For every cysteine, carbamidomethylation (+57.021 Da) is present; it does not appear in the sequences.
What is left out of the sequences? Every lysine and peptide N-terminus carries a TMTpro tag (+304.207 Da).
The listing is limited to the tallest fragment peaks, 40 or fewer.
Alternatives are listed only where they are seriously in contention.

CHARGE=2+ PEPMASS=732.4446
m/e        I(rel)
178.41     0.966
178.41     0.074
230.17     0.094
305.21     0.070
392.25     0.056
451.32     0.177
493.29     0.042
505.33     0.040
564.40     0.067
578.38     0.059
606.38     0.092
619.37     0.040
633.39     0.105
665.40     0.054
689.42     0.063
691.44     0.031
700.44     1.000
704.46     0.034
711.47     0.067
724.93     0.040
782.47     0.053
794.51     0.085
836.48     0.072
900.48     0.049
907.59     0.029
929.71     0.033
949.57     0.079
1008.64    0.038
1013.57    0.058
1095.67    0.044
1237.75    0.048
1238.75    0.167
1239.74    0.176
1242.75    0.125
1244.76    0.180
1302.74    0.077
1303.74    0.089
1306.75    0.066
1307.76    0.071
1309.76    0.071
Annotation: 305.21 (cleaved tag), 392.25 (b1), 451.32 (y1), 493.29 (b2), 564.40 (y2), 578.38 (a3), 606.38 (b3), 689.42 (b4-64), 700.44 (precursor-64^2), 711.47 (y3), 794.51 (y4-64), 836.48 (b5-64), 900.48 (b5), 907.59 (y5-64), 949.57 (b6-64), 1008.64 (y6-64), 1013.57 (b6)
ID: STLM[+15.9949]FLK
Confidence: 90%
Lower-ranked matches: n/a
PTMs: oxidation on M4
Molecular formula: C55[13C]14H116N10[15N]4O17S
Theoretical neutral mass: 1462.8715 Da
Precursor mass error: +2.2 ppm
Share of listed intensity explained: 44%
Cleavages seen: 6 of 6
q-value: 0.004
Protein match: Protein N-terminal asparagine amidohydrolase (NTAN1, Q96AB6)
Species: Homo sapiens
Order not fixed by the main ion series: none

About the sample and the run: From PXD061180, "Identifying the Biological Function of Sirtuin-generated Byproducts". The sample under study is from Homo sapiens. Experimental condition: strain: HCT116; material: cell lysate; extract: soluble fraction after 48-58 °C heat gradient; multiplexed treatments: water control, O-acetyl-ADP-ribose, ADP-ribose, nicotinamide, NAD, AMP (1 mM each). Digestion of the proteins employed trypsin. The mass spectrometer used was Orbitrap Fusion Lumos, with HCD as the fragmentation method.